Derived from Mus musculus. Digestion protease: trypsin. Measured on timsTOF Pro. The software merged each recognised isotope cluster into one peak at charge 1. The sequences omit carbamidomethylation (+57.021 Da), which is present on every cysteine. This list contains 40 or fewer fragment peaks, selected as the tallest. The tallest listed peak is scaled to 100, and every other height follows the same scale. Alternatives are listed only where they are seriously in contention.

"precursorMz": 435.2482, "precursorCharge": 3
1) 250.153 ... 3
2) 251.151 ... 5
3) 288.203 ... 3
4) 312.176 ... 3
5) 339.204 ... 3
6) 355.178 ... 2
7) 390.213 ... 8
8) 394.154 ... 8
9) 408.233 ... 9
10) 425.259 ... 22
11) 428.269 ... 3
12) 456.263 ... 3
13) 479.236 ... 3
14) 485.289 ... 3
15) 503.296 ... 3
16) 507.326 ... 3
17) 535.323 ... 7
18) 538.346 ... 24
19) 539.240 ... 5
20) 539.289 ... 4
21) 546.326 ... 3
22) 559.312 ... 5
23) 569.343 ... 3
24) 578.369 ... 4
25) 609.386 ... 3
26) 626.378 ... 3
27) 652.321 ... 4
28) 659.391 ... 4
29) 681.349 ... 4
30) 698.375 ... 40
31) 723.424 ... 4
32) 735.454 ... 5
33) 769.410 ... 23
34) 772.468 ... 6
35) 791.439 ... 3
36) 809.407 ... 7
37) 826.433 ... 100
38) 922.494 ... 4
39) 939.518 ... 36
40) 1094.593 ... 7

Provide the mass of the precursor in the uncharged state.
A neutral mass of 1302.723 Da follows from (m/z − 1.00728) × 3.

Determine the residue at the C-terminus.
Arginine, R.

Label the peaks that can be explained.
b(3)-H2O 250.153; IH internal 251.151; y(2) 288.203; PLGA internal 339.204; y(3)-NH3 408.233; y(3) 425.259; a(6) 507.326; b(6) 535.323; y(4) 538.346; y(5)-NH3 681.349; y(5) 698.375; y(6) 769.410; y(7)-NH3 809.407; y(7) 826.433; y(8)-NH3 922.494; y(8) 939.518

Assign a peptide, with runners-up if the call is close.
1. PIGPLGACIHLR (0.99)

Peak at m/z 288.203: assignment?
m/z 288.203 represents y(2), namely the last 2 residues (LR), charge 1+.

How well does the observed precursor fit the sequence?
The mass error is -0.2 ppm, as the calculated m/z is 435.2483.

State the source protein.
Structural maintenance of chromosomes protein 6 (Smc6, Q924W5), residues 510 to 521.